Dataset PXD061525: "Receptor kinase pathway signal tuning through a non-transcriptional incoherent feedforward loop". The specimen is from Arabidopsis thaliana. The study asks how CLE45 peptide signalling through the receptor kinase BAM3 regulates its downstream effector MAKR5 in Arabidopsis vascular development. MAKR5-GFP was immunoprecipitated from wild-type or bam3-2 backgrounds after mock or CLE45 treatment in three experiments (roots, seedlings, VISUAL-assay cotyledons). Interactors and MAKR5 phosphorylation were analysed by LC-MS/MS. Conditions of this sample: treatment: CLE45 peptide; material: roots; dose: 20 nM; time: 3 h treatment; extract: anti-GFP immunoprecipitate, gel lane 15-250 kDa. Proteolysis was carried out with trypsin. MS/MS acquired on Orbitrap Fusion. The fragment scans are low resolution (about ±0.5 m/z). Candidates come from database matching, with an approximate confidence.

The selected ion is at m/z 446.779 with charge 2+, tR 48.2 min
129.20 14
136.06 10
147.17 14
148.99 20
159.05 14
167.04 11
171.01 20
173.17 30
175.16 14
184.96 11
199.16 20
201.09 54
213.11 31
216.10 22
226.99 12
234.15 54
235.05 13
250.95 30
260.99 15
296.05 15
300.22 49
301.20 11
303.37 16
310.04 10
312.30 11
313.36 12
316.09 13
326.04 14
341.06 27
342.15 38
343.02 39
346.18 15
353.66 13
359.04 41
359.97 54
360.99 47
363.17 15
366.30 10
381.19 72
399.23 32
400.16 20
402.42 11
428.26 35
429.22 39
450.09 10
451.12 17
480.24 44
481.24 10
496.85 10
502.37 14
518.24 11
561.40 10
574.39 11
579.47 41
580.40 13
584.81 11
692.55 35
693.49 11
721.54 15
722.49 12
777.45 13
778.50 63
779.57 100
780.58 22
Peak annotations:
147.17 y1
234.15 y2
381.19 y3
480.24 y4
579.47 y5
692.55 y6
779.57 y7
201.09 b2
216.10 y2-H2O
363.17 y3-H2O
173.17 a2
481.24 y4 iso1
580.40 y5 iso1
693.49 y6 iso1
780.58 y7 iso1
Match: ISLVVFSK
Match confidence: very strong
Mods: none; Calculated mass: 891.5430 Da; Intensity explained: 35%; Backbone bonds with an ion: 7 of 7; Neutral mass: 891.543 Da; Stretches of unproven order: none